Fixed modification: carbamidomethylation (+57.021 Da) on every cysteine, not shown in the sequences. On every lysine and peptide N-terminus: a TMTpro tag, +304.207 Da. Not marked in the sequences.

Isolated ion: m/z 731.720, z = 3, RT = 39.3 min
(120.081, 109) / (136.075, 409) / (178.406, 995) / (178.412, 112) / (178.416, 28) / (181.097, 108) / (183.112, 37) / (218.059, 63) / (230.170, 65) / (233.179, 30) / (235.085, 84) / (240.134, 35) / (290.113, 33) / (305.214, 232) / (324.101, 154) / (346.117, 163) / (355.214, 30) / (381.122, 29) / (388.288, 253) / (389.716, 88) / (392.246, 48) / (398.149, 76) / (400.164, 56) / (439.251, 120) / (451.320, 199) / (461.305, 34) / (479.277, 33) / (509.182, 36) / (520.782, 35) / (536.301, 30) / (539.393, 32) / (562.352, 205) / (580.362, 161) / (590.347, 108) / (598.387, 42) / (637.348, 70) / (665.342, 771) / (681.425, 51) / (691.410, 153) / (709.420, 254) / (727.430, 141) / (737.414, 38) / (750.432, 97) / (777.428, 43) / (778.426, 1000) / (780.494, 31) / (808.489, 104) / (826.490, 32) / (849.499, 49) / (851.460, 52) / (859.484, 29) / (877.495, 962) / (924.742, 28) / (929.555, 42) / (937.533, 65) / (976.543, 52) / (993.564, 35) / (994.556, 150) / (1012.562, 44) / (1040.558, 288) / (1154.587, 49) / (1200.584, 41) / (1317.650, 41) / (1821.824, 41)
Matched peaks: none made
Sequences that fit: unassigned
Observed mass: 2192.138 Da

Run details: Sample organism: Homo sapiens. Peptides were generated by digestion with trypsin. Tandem mass spectra were obtained on Orbitrap Fusion Lumos by means of HCD fragmentation.